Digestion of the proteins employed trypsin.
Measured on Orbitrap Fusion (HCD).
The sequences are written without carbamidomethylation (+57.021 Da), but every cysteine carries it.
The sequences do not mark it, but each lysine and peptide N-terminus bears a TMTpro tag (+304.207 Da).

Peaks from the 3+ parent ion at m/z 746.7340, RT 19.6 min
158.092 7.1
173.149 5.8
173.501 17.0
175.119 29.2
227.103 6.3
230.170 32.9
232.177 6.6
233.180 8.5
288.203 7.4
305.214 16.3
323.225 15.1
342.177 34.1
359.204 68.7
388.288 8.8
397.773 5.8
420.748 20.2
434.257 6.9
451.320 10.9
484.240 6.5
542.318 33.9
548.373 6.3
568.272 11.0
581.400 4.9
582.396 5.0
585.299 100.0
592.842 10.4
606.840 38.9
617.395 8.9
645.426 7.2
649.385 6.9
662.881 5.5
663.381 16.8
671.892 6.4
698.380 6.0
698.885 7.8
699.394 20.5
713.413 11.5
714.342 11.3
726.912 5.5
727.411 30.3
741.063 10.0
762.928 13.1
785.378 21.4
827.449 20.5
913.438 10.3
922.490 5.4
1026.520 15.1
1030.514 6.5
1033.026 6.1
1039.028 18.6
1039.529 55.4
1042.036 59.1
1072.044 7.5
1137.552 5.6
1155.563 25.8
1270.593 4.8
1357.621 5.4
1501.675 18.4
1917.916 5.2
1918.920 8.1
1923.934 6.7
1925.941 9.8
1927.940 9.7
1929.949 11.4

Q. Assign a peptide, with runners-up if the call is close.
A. KGSSDELQAEPEPSR - 99%

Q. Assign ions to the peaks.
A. y1-NH3 at 158.09, y1 at 175.12, int EP at 227.10, cleaved tag at 305.21, y3-NH3 at 342.18, y3 at 359.20, b2^2 at 397.77, b5^2 at 542.32, y5-NH3 at 568.27, y5 at 585.30, b6^2 at 606.84, b7^2 at 663.38, y6 at 714.34, b8^2 at 727.41, precursor-NH3^3 at 741.06, b9^2 at 762.93, y7 at 785.38, b10^2 at 827.45, y8 at 913.44, y9 at 1026.52, y10-H2O at 1137.55, y10 at 1155.56, y11 at 1270.59, y12 at 1357.62, y14 at 1501.68

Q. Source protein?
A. Discs large MAGUK scaffold protein 1 (Dlg1, A0A8I6GMS2), residues 38 to 52.

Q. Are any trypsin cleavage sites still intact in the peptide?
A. Missed cleavages: 1; C-terminal to K1.